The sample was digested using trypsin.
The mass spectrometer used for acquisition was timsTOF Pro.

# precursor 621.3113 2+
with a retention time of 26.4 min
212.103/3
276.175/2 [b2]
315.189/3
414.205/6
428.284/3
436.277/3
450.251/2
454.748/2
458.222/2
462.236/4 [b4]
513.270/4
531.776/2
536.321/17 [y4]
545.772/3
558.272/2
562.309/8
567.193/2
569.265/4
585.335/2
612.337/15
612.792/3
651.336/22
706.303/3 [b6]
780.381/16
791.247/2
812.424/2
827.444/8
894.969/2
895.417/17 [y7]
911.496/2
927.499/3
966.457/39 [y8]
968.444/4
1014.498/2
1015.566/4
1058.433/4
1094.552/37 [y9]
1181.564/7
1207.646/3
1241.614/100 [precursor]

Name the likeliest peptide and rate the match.
FKADEN(deam)TIFR
ID confidence: 99%

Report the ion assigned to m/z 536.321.
The peak at m/z 536.321 is the ion y4, which here means the last 4 residues (TIFR), charge 1+.

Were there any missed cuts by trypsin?
1 skipped, after K2.

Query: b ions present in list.
b2, b4 and b6.

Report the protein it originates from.
Outer membrane receptor for ferrienterochelin and colicins (SAMN05444388_108106, A0A1M5RDD6), residues 469 to 478.